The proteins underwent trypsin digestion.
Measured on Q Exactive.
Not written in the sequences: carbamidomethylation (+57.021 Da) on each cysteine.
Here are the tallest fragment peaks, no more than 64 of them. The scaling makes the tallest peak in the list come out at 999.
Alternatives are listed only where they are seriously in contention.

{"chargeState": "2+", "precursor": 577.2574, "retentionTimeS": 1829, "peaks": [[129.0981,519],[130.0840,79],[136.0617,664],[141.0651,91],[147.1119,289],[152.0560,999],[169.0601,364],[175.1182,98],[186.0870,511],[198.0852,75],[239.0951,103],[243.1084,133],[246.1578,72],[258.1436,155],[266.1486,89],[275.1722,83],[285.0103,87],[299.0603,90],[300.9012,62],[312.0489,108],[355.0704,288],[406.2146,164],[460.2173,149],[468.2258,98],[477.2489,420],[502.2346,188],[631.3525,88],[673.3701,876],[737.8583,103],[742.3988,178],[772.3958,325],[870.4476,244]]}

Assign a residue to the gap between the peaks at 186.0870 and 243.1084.
The gap equals 57.0214 and corresponds to glycine (G), which has a residue mass of 57.0215.

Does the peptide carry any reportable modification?
Affirmative: phosphorylation on S5.

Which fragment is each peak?
147.1119: y1
275.1722: y2
406.2146: y3
477.2489: y4
673.3701: y6
186.0870: b2
243.1084: b3
130.0840: y1-NH3
258.1436: y2-NH3
460.2173: y4-NH3
742.3988: y7-H3PO4
870.4476: y9-H3PO4
169.0601: b2-NH3

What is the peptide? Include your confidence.
GQGAS[Phospho]PVAMQK (confidence 99%)